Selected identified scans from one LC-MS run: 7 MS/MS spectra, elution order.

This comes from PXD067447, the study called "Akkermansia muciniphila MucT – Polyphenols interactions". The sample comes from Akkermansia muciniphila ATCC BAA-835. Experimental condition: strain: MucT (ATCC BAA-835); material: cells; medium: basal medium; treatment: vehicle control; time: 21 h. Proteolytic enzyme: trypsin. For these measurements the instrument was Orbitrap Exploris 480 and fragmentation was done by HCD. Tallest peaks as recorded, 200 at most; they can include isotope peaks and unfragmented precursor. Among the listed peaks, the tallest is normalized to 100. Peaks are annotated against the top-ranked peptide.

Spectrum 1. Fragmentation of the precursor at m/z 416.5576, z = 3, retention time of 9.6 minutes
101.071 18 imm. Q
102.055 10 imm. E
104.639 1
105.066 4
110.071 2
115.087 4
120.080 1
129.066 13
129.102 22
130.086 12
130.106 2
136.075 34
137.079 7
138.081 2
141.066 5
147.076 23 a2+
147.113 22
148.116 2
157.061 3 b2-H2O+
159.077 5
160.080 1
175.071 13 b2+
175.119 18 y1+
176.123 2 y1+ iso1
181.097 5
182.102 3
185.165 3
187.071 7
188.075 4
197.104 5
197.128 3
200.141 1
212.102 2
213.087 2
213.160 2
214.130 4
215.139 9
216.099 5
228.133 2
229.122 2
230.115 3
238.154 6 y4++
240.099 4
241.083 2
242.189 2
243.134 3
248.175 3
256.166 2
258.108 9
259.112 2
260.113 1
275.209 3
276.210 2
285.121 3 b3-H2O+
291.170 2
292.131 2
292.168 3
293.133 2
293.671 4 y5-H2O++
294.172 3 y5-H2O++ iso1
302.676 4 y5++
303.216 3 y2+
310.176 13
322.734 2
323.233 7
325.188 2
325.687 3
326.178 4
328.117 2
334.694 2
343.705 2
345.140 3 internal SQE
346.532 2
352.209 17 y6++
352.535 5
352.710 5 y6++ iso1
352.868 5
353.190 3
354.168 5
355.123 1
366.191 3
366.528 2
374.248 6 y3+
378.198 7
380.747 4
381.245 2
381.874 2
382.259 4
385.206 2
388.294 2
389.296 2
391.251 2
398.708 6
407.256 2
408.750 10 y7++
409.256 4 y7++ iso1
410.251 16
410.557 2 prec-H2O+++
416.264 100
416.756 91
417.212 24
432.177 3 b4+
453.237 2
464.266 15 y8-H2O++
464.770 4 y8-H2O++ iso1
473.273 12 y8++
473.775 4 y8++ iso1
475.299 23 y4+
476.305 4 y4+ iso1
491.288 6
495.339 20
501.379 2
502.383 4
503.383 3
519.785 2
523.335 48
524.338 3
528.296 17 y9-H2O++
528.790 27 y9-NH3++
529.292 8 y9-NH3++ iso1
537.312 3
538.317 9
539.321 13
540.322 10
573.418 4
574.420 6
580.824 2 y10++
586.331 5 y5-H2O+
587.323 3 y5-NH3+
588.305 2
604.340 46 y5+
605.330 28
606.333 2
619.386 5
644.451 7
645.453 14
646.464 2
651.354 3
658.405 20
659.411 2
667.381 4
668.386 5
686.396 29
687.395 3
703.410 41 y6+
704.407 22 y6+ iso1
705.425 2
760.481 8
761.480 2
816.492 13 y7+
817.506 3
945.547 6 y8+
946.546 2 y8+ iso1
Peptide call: SSQEIVETAKR [near certain]
Molecular formula: C51H90N16O20
Precursor mass error: -0.6 ppm
Matched intensity: 33%
From protein: Small ribosomal subunit protein uS10 (rpsJ, B2UMU1)

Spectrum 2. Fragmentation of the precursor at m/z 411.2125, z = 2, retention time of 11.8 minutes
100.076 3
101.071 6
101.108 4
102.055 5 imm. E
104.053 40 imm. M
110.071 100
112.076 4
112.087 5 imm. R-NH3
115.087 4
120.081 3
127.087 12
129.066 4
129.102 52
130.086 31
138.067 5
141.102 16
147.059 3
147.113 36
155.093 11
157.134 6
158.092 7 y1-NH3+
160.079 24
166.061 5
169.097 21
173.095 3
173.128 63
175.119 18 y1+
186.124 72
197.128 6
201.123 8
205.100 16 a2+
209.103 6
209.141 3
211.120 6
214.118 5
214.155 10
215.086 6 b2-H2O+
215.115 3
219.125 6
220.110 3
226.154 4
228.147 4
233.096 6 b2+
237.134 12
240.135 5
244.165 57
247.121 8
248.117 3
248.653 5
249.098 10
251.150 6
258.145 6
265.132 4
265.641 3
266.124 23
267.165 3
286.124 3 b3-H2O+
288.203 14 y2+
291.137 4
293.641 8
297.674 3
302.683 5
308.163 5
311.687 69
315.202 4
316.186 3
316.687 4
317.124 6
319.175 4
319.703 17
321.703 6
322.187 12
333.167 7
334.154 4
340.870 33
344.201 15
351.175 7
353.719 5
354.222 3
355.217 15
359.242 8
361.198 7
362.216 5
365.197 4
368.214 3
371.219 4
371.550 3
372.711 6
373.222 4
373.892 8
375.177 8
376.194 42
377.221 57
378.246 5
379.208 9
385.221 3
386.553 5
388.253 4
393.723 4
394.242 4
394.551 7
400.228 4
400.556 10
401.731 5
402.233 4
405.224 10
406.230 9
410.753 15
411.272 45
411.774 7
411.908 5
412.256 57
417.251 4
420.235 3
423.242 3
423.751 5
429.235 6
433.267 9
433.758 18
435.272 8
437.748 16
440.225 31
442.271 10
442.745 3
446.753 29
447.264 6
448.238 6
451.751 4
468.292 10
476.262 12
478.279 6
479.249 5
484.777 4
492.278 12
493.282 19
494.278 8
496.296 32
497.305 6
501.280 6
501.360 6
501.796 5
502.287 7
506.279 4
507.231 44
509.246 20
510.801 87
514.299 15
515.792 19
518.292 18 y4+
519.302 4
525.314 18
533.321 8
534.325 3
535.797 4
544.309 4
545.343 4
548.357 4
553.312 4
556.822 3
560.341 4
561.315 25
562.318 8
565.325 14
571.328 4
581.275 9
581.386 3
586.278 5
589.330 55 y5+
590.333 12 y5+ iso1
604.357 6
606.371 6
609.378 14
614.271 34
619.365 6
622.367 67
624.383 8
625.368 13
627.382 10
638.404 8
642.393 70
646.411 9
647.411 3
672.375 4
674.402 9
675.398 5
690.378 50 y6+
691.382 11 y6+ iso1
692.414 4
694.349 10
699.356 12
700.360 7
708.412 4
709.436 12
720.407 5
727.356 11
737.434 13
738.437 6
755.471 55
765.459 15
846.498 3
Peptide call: MTATEIR [very likely]
Molecular formula: C33H60N10O12S
Precursor mass error: -1.0 ppm
Matched intensity: 10%
From protein: Alanine--tRNA ligase (alaS, B2UKT4)
Probably mixed in: LAHLLQK, charge 2, m/z 411.76; its peaks: 147.113: y1+, 322.187: b3+, 388.253: y3+, 435.272: b4+, 548.357: b5+, 709.436: y6+

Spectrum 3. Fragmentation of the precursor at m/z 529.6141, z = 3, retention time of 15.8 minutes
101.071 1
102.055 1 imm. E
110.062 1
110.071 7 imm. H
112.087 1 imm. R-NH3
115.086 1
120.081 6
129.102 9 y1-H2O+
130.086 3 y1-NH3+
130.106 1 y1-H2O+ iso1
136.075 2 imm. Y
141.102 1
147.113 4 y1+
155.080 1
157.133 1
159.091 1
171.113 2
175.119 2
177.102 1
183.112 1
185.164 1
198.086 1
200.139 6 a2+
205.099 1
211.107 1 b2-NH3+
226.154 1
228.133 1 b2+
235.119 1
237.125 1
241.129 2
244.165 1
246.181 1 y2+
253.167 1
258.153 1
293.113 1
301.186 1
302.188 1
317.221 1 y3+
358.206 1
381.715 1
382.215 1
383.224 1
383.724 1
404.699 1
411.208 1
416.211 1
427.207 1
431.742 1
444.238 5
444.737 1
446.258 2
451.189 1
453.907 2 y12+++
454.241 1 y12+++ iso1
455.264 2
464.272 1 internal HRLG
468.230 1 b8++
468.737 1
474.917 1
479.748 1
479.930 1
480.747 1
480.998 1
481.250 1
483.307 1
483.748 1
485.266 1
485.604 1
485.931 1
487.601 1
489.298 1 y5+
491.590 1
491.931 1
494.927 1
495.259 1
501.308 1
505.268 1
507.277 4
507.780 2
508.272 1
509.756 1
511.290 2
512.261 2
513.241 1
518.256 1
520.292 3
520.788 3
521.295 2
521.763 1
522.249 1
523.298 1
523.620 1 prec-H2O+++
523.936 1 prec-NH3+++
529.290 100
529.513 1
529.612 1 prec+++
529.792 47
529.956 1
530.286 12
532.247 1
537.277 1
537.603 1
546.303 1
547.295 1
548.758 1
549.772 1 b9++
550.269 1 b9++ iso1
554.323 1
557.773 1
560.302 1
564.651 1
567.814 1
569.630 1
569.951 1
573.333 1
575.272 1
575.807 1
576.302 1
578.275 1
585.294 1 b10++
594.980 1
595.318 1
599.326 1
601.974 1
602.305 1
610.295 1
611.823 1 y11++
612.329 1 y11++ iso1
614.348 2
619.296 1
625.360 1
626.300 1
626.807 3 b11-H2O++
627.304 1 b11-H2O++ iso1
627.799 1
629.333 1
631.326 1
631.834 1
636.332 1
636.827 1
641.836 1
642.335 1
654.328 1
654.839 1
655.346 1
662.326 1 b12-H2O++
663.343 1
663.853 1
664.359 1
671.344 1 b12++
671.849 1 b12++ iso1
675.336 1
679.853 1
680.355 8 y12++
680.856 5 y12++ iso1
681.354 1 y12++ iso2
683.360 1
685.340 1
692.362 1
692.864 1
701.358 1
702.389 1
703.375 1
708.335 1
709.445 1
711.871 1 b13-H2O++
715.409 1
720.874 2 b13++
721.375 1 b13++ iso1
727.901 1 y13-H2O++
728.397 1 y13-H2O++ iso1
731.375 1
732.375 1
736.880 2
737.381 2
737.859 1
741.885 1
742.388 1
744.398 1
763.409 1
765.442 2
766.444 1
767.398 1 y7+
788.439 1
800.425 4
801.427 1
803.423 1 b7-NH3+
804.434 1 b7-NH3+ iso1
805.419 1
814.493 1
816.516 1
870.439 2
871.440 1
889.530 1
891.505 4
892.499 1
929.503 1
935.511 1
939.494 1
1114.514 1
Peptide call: NIHRLGEDYATAVK [near certain]
Molecular formula: C69H111N21O22
Precursor mass error: -0.5 ppm
Matched intensity: 20%
From protein: HlyD family efflux transporter periplasmic adaptor subunit (Amuc_0694, B2UPZ6)

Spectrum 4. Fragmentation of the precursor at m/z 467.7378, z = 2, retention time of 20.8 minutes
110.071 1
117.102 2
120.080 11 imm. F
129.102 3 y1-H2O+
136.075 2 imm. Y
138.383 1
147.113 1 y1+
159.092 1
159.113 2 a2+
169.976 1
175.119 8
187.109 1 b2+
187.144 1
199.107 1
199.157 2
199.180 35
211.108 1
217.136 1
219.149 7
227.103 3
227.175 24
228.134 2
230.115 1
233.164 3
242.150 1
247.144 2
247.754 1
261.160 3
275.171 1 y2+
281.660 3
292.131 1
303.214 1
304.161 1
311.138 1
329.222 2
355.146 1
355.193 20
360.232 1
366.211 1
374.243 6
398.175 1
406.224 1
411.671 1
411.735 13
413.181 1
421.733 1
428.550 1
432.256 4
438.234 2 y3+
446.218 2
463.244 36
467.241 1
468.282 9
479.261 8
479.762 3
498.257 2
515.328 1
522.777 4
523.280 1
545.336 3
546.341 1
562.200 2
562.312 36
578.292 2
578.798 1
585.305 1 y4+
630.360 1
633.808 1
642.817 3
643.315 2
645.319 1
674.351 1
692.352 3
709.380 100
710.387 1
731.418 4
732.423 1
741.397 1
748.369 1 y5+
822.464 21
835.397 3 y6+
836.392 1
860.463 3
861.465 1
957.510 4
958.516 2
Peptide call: VSYFYQK [very likely]
Molecular formula: C46H63N9O12
Precursor mass error: +1.5 ppm
Matched intensity: 6%
From protein: Outer membrane protein assembly factor BamA (Amuc_1053, B2UQZ4)
Probably mixed in: ILFVGCKR, charge 2, m/z 468.28; its peaks: 175.119: y1+, 227.175: b2+, 303.214: y2+, 374.243: b3+, 406.224: y3+, 463.244: y4+, 562.312: y5+, 709.380: y6+, 822.464: y7+

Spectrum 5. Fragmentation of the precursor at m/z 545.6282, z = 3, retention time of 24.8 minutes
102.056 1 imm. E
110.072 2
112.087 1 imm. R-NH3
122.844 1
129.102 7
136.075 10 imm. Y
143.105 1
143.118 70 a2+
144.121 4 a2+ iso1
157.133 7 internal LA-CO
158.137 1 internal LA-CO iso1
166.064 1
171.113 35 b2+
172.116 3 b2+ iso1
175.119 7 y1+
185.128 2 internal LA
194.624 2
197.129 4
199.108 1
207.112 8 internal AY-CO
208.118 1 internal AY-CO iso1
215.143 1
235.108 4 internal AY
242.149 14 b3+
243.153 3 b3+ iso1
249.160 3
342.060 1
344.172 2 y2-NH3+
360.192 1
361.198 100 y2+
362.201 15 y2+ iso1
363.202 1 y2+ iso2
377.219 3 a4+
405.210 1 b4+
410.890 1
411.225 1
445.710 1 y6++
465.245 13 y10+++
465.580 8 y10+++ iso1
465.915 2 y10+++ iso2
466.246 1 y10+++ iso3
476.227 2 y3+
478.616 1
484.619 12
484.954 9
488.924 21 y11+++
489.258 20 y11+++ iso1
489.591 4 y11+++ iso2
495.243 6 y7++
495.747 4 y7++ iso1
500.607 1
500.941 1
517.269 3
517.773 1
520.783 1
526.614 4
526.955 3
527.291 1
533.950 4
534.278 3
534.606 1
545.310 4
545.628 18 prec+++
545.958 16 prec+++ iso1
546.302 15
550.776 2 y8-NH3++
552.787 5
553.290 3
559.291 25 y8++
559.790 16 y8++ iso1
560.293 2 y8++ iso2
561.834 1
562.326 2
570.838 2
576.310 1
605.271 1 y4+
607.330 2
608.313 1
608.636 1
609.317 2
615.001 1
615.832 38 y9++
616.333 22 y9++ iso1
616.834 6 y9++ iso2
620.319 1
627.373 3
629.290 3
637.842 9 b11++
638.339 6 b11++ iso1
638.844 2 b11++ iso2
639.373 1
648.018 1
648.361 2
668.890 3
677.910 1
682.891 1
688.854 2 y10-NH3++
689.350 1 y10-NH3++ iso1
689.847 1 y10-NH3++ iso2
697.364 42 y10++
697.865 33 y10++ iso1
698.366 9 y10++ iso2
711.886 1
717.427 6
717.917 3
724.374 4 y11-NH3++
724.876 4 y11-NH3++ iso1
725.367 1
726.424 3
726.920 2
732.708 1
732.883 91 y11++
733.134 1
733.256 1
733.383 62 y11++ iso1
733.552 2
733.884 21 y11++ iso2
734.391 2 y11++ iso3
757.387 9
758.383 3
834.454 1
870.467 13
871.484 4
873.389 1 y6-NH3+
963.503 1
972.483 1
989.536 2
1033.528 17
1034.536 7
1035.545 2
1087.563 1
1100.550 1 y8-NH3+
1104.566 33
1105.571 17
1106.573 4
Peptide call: GLAYIKVREEDWR [near certain]
Molecular formula: C74H115N21O21
Precursor mass error: +3.1 ppm
Matched intensity: 75%
From protein: Aspartate--tRNA(Asp/Asn) ligase (aspS, B2UKU7)

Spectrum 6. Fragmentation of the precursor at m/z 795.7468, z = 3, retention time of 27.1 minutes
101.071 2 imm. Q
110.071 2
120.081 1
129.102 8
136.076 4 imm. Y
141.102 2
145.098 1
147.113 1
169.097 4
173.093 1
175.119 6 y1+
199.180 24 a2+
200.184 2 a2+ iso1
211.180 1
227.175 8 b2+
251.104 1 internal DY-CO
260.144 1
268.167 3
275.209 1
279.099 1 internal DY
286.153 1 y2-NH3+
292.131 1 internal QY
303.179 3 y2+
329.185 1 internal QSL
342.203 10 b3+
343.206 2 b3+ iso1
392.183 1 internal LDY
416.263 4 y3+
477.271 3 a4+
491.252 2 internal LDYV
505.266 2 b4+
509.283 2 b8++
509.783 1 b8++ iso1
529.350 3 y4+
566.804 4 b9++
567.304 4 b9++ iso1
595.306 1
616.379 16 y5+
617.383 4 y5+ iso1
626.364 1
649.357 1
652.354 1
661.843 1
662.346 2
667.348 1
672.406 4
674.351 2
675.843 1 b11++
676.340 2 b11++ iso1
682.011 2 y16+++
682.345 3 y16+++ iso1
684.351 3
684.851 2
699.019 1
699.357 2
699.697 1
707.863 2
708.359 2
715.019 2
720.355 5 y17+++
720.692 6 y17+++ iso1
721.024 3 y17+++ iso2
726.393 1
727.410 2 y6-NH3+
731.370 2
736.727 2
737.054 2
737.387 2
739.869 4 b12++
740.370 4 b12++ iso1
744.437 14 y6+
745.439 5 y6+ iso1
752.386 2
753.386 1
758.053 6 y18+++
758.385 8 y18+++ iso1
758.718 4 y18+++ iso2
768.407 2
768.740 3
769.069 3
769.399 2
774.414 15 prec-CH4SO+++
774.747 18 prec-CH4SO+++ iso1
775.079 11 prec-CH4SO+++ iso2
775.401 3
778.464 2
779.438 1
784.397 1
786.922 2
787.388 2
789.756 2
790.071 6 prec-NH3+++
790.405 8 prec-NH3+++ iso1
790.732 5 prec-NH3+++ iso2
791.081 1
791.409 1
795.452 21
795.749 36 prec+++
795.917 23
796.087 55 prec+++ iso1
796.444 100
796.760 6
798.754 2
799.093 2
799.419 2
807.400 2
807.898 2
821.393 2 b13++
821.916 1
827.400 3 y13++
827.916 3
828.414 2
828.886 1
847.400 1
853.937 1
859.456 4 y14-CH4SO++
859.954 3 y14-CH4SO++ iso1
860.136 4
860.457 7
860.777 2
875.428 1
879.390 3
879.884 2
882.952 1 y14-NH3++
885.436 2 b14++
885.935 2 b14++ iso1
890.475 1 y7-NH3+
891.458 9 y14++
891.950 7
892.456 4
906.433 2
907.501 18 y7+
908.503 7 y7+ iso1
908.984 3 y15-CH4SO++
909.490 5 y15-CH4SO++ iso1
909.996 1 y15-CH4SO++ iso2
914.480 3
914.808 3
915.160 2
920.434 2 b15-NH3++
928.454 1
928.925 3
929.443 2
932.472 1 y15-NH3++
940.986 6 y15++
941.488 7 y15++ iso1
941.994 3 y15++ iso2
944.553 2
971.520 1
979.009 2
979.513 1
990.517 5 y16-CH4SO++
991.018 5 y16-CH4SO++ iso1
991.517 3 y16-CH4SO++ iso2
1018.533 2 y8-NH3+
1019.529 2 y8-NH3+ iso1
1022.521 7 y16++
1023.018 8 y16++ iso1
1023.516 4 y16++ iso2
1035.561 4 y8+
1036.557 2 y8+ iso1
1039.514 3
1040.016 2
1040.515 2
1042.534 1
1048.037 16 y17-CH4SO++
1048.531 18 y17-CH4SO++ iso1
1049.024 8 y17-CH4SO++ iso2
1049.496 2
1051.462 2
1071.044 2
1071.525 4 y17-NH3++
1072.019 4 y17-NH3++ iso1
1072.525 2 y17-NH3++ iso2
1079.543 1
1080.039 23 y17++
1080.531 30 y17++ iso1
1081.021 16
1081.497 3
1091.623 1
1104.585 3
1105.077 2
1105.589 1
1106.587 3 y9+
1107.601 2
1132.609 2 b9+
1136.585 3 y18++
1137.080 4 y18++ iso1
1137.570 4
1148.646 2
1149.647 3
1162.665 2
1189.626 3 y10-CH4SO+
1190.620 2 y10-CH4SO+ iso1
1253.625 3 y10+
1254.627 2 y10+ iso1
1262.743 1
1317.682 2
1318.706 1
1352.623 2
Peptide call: LLDYVKREDM[Oxidation]AQYQSLIQR [near certain]
Molecular formula: C104H169N29O33S
Precursor mass error: +1.1 ppm
Matched intensity: 61%
From protein: Small ribosomal subunit protein uS15 (rpsO, B2UNB0)

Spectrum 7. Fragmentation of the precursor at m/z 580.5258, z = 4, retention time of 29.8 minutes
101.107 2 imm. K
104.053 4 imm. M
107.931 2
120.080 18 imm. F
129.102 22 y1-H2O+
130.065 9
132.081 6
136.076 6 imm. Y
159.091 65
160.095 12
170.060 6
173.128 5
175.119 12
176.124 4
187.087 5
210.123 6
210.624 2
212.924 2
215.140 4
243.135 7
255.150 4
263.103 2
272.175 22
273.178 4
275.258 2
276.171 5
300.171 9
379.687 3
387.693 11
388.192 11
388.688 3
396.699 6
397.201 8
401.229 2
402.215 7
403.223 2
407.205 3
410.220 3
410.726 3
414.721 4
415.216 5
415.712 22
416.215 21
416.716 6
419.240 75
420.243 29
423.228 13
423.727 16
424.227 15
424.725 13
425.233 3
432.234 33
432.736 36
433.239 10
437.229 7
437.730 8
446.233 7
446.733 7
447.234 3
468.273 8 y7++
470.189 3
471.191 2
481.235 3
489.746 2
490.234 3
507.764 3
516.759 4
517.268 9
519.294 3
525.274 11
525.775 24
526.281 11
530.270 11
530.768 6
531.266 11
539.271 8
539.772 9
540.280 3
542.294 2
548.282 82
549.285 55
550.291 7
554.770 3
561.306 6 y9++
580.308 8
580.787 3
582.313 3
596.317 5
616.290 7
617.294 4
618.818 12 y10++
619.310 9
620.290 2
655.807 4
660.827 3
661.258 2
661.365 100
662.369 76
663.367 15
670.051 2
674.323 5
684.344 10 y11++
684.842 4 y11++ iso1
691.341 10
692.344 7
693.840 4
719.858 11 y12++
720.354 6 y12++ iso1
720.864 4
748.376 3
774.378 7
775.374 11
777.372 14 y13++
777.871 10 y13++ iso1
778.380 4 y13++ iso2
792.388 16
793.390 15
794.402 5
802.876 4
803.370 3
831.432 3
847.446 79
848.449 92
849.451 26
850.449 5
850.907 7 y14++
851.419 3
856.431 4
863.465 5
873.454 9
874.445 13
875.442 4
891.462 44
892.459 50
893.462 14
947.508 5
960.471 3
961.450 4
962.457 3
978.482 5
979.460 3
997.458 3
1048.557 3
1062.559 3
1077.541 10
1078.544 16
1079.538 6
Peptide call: VNANGYFDAMDADARYELRK [very likely]
Molecular formula: C100H151N29O33S
Precursor mass error: -0.4 ppm
Matched intensity: 8%
From protein: Peptidase S15 (Amuc_1801, B2UN08)
Probably mixed in: KFKDGDTVWIEPFR, charge 3, m/z 579.97; its peaks: 175.119: y1+, 276.171: b2+, 419.240: y3+, 519.294: b4+, 548.282: y4+, 661.365: y5+, 691.341: b6+, 792.388: b7+, 847.446: y6+, 891.462: b8+, 1077.541: b9+